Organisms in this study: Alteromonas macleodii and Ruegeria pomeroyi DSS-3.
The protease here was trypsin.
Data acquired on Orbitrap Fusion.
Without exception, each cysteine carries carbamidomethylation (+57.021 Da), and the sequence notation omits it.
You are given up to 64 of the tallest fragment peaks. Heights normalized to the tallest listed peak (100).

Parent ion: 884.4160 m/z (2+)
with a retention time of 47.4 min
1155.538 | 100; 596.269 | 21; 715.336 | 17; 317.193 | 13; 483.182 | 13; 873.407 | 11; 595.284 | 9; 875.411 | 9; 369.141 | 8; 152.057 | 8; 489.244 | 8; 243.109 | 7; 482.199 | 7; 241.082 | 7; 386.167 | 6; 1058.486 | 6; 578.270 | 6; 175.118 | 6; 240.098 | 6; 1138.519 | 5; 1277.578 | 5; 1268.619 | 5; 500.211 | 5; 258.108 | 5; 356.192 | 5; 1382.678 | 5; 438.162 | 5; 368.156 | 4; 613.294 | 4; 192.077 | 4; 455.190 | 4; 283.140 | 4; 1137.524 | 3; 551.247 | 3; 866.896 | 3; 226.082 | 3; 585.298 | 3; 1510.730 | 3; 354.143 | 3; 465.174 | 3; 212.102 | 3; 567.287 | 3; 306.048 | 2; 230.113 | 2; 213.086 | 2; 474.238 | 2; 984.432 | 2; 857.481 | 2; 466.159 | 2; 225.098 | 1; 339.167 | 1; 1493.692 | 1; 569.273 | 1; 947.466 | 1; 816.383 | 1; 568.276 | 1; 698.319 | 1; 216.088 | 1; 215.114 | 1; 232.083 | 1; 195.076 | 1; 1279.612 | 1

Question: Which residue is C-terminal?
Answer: R, that is, arginine.

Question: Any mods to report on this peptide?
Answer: No modification to report.

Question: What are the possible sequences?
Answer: QEQNLPGQGTPEGDAAR (prob. 99%)

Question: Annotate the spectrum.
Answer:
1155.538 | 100 y12; 596.269 | 21 b5-NH3; 715.336 | 17 y7; 317.193 | 13 y3; 483.182 | 13 b4-NH3; 873.407 | 11 y9; 595.284 | 9 b5-H2O; 875.411 | 9 parent-H2O(2+); 369.141 | 8 b3-NH3; 152.057 | 8 ?; 489.244 | 8 y5; 243.109 | 7 int QN; 482.199 | 7 b4-H2O; 241.082 | 7 b2-NH3; 386.167 | 6 b3; 1058.486 | 6 y11; 578.270 | 6 y12(2+); 175.118 | 6 y1; 240.098 | 6 b2-H2O; 1138.519 | 5 y12-NH3; 1277.578 | 5 ?; 1268.619 | 5 y13; 500.211 | 5 b4; 258.108 | 5 b2; 356.192 | 5 int QNL; 1382.678 | 5 ?; 438.162 | 5 ?; 368.156 | 4 b3-H2O; 613.294 | 4 b5; 192.077 | 4 ?; 455.190 | 4 ?; 283.140 | 4 int PGQ; 1137.524 | 3 y12-H2O; 551.247 | 3 ?; 866.896 | 3 ?; 226.082 | 3 ?; 585.298 | 3 a5; 1510.730 | 3 y15; 354.143 | 3 ?; 465.174 | 3 ?; 212.102 | 3 ?; 567.287 | 3 ?; 306.048 | 2 ?; 230.113 | 2 a2; 213.086 | 2 ?; 474.238 | 2 ?; 984.432 | 2 y10-NH3; 857.481 | 2 ?; 466.159 | 2 ?; 225.098 | 1 ?; 339.167 | 1 ?; 1493.692 | 1 y15-NH3; 569.273 | 1 y12-H2O(2+); 947.466 | 1 ?; 816.383 | 1 y8; 568.276 | 1 ?; 698.319 | 1 ?; 216.088 | 1 ?; 215.114 | 1 int QN-CO; 232.083 | 1 ?; 195.076 | 1 ?; 1279.612 | 1 ?

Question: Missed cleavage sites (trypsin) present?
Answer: The peptide contains none.

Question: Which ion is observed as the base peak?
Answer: Peak at m/z 1155.538, assigned y12: the last 12 residues (PGQGTPEGDAAR), charge 1+.

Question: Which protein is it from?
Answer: TIGR02302 family protein (SPO0335, Q5LXB7, Ruegeria pomeroyi), residues 709 to 725.

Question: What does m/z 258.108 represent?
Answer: mz=258.108; ion=b2; description=the first 2 residues (QE), charge 1+